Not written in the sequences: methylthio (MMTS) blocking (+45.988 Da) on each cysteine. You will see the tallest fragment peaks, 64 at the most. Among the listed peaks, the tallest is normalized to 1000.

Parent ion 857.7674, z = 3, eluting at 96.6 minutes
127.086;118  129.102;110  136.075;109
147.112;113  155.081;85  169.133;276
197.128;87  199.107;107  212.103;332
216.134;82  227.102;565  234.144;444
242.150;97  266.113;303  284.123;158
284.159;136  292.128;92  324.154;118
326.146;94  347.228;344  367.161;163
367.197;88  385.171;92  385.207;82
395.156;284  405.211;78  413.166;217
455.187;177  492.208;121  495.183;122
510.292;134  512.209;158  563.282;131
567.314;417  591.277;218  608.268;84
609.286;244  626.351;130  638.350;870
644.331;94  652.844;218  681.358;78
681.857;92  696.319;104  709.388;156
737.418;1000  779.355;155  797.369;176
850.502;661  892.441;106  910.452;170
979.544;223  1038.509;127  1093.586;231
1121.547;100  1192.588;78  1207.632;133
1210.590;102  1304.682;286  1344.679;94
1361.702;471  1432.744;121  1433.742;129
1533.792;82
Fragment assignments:
147.112  y1+
234.144  y2+
347.228  y3+
510.292  y4+
567.314  y5+
284.159  y5++
638.350  y6+
737.418  y7+
850.502  y8+
979.544  y9+
1093.586  y10+
1207.632  y11+
1304.682  y12+
652.844  y12++
1361.702  y13+
681.358  y13++
1432.744  y14+
1533.792  y15+
284.123  b3+
413.166  b4+
609.286  b6+
696.319  b7+
797.369  b8+
910.452  b9+
1038.509  b10+
1210.590  b12+
129.102  y1-H2O+
216.134  y2-H2O+
644.331  y12-NH3++
1344.679  y13-NH3+
266.113  b3-H2O+
395.156  b4-H2O+
492.208  b5-H2O+
591.277  b6-H2O+
779.355  b8-H2O+
892.441  b9-H2O+
1121.547  b11-H2O+
1192.588  b12-H2O+
385.171  a4+
127.086  int. GP-CO
155.081  int. GP
169.133  int. PV-CO
197.128  int. PV
199.107  int. PE-CO
212.103  int. PN
227.102  int. PE
242.150  int. LQ
292.128  int. AGY
324.154  int. PEP
326.146  int. PNN
385.207  int. PVST
405.211  int. AGYL
455.187  int. PNNE
626.351  int. PVSTLQ
136.075  imm(Y)
681.857  y13++ 13C
1433.742  y14+ 13C
Possible identities:
#1 EGPEPVSTLQTAGPNNEIVAGYLSK (0.99)
Modified residues: none | Chemical formula: C112H179N29O40 | Calculated mass: 2570.2864 Da | Bonds covered: 21 of 24 | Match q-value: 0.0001 | Source protein: dynamin GTPase (AXG93_1838s1110, A0A176WGT2) | Location: 560-584 | Species: Marchantia polymorpha

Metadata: The sample originates from Marchantia polymorpha. The proteins had been digested by trypsin. The peptide ions were fragmented by HCD; the mass spectrometer was Orbitrap Exploris 480.